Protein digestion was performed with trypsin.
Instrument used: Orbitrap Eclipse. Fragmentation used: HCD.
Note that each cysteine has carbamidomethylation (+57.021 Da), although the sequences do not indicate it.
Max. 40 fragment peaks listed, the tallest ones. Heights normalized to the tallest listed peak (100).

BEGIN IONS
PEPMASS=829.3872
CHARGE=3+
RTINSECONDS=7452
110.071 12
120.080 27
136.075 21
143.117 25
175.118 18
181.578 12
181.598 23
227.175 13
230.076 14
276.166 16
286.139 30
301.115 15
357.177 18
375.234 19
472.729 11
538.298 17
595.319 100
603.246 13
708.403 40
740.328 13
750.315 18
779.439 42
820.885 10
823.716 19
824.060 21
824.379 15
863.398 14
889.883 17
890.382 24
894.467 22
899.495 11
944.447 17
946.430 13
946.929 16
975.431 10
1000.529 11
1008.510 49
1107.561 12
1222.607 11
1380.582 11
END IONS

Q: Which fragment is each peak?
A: y1 +R at 175.118, y2 +T at 276.166, y3 +V at 375.234, y4 +Y at 538.298, y5 +G at 595.319, y6 +L at 708.403, y7 +A at 779.439, y8 +D at 894.467, y9 +N at 1008.510, y11 +DV at 1222.607, b3 +AVD at 286.139, b4 +A at 357.177, b6 +MD at 603.246, b7 +F at 750.315, b8 +I at 863.398, a2 at 143.117, precursor-NH3+++ at 823.716, internal-ND at 230.076, internal-NDA at 301.115, F immonium at 120.080, Y immonium at 136.075

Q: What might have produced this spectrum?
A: AVDAMDFINDATDVNDALGYVTR (confident, 99%)

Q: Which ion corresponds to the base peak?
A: The peak at m/z 595.319 is the ion y5, which here means the last 5 residues (GYVTR), charge 1+.

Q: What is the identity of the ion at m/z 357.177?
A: m/z 357.177 is b4: the first 4 residues (AVDA), charge 1+.